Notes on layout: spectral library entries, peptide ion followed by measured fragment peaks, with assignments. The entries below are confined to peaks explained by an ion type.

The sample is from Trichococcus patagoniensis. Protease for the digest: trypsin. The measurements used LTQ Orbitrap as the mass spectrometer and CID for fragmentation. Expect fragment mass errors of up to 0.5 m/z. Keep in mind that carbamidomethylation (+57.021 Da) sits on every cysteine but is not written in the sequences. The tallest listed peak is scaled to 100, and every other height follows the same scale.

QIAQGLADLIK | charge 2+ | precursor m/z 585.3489
313.0	3	b3
373.2	2	y3
464.7	4	y9++
481.1	6	b5-NH3
488.1	5	y4
559.2	9	y5
576.5	100	prec-H2O++
665.1	5	b7-NH3
729.2	16	y7
730.2	2	y7 isotope
840.2	3	y8-NH3
910.4	10	b9
928.3	19	y9
929.5	8	y9 isotope
Match confidence: firm

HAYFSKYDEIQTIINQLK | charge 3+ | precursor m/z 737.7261
571.3	9	b9++
615.2	36	y5
627.7	16	b10++
692.1	19	b11++ or y17+++
728.4	25	y6
829.7	55	y7
830.8	14	y7 isotope
957.5	48	y8
958.4	22	y8 isotope
1002.1	100	y16++
1033.1	31	b17++
1037.6	37	y17++
Match confidence: firm